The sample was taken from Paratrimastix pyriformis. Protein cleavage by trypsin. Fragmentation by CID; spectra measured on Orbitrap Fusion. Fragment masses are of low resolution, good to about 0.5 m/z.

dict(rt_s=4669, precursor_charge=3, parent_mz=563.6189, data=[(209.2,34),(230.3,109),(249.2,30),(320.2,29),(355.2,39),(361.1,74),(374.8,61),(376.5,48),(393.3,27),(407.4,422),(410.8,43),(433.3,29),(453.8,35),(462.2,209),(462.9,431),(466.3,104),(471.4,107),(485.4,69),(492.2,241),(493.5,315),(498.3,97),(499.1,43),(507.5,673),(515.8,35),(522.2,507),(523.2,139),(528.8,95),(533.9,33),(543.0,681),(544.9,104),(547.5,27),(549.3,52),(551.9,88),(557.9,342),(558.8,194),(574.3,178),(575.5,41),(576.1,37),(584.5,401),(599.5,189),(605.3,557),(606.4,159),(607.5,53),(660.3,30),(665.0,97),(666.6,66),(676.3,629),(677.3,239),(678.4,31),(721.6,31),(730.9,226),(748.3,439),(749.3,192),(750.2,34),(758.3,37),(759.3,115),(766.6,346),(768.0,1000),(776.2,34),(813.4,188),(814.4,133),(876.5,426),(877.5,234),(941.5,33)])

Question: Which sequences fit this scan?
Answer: (tmt)-YEPEQHAIMWR
Confidence: 99%

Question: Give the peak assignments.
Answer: 543.0 = b7++, 507.5 = b6++, 676.3 = y5, 605.3 = y4, 522.2 = b2, 748.3 = b4, 876.5 = b5, 407.4 = y6++, 584.5 = y9++, 557.9 = parent-H2O+++, 492.2 = y3, 677.3 = y5 M+1, 877.5 = b5 M+1, 749.3 = b4 M+1, 599.5 = b8++, 813.4 = y6, 606.4 = y4 M+1, 523.2 = b2 M+1, 471.4 = y7++, 498.3 = b6-H2O++, 665.0 = b9++, 361.1 = y2, 941.5 = y7, 393.3 = b1

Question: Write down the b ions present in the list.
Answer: b1, b2, b4, b5, b6, b7, b8 and b9.

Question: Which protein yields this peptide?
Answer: AP-2 complex subunit mu (PAPYR_3855, A0ABQ8ULR8), residues 338 to 348.

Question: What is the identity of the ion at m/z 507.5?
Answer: mz=507.5; ion=b6++; description=the first 6 residues (YEPEQH), charge 2+